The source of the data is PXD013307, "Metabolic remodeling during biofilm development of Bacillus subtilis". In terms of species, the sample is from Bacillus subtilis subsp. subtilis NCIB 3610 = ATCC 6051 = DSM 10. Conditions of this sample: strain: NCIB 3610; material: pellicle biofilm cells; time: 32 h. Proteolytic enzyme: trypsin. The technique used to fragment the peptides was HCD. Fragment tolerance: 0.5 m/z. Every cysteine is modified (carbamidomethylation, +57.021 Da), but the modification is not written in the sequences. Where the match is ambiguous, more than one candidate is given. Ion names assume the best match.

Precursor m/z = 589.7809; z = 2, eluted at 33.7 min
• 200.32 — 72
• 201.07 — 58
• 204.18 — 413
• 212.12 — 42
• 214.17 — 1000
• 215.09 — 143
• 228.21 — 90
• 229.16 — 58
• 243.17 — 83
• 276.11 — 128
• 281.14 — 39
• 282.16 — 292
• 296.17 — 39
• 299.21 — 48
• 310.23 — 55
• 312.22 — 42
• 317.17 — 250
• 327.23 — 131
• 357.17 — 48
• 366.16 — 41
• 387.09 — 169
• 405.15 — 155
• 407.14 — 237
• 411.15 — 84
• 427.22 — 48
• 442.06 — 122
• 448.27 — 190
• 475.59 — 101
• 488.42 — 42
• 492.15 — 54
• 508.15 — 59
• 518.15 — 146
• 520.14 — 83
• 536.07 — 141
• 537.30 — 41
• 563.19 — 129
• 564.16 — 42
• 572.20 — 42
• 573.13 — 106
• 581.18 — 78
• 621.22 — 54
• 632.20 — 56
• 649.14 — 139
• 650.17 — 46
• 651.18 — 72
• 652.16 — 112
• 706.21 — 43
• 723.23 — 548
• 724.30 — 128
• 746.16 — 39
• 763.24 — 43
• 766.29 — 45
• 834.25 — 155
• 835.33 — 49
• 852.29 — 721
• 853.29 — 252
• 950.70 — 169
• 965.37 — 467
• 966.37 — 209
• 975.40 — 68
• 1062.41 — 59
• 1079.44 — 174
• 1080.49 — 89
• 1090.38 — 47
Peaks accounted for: 204.18 (y2 +GK), 317.17 (y3 +I), 448.27 (y4 +M), 563.19 (y5 +D), 282.16 (y5^2+), 723.23 (y6 +C), 852.29 (y7 +E), 965.37 (y8 +I), 1079.44 (y9 +N), 214.17 (b2 +VN), 327.23 (b3 +I), 975.40 (b8), 706.21 (y6-17), 1062.41 (y9-17), 310.23 (b3-17), 834.25 (y7-18 or a7), 564.16 (y5 13C), 724.30 (y6 13C), 853.29 (y7 13C), 966.37 (y8 13C), 1080.49 (y9 13C)
Peptide call: VNIECDMIGK
Match confidence: 0.99
PTMs: only the fixed ones | Calculated monoisotopic mass: 1177.5471 Da | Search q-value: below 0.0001 | Protein match: Riboflavin synthase (ribE, P16440) | Protein positions: 178-187 | Precursor neutral mass: 1177.547 Da | Order not shown by the fragments: G9-K10